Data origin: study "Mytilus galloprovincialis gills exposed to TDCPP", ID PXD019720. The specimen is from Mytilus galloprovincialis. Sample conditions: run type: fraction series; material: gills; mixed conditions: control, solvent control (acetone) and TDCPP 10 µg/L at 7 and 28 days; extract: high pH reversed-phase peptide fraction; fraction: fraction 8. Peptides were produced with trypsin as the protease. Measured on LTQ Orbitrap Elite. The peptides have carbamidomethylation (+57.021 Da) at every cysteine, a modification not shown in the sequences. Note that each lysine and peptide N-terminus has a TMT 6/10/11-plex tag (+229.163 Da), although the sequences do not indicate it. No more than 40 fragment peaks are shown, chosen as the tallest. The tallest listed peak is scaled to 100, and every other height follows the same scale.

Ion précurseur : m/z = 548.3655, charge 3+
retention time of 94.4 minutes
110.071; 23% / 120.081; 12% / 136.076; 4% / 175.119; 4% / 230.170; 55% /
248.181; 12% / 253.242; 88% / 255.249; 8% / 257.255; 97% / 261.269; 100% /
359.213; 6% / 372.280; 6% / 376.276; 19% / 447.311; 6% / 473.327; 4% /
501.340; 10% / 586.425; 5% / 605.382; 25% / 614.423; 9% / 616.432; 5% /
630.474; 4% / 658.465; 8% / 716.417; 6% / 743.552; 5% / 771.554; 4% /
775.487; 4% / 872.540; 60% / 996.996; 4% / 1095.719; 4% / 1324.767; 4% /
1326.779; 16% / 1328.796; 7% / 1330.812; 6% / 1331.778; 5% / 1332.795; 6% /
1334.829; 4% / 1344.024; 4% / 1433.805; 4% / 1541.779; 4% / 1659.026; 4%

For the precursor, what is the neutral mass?
Multiplying (m/z − 1.00728) by 3 gives a neutral mass of 1642.075 Da.

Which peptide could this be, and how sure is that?
1. AKIPGIGTAK (secure)

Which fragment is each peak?
cleaved tag (230.170); y1 (376.276); y2 (447.311); y4 (605.382); a2 (630.474); b2 (658.465); a3 (743.552); b3 (771.554); y6 (775.487); y7 (872.540); b7 (1095.719)

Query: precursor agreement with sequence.
The theoretical value, m/z 548.3656, yields a relative error of -0.2 ppm.

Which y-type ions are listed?
y1, y2, y4, y6 and y7.